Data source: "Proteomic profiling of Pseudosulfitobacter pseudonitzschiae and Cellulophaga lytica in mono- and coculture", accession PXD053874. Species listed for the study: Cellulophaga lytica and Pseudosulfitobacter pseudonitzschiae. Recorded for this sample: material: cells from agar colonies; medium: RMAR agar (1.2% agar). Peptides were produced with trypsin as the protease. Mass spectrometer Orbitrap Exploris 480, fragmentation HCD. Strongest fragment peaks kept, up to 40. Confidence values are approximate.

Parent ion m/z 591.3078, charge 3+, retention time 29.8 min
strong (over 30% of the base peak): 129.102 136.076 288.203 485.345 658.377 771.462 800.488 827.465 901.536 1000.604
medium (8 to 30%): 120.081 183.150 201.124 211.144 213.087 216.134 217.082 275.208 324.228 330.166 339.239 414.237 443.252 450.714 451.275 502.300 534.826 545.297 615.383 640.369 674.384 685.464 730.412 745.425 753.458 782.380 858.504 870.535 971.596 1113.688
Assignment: FTKYQNYPDIVDLR - 90%
Chemical formula: C82H122N20O24
Calculated monoisotopic mass: 1770.8941 Da
Error: +4.2 ppm
Explained intensity: 29%
Fragment ions: imm(F) = 120.081, imm(Y) = 136.076, y2 = 288.203, y7²⁺ = 414.237, y4 = 502.300, y5 = 615.383, y6 = 730.412, b6 = 782.380, y7 = 827.465
Likely interfering peptide: SKLSELIVTDSIPLKK, 3+, precursor 591.03. Ions: b2 = 216.134, y2 = 275.208, y4 = 485.345, b5 = 545.297, b6 = 658.377, y6 = 685.464, b7 = 771.462, y7 = 800.488, b8 = 870.535, y8 = 901.536, y9 = 1000.604, y10 = 1113.688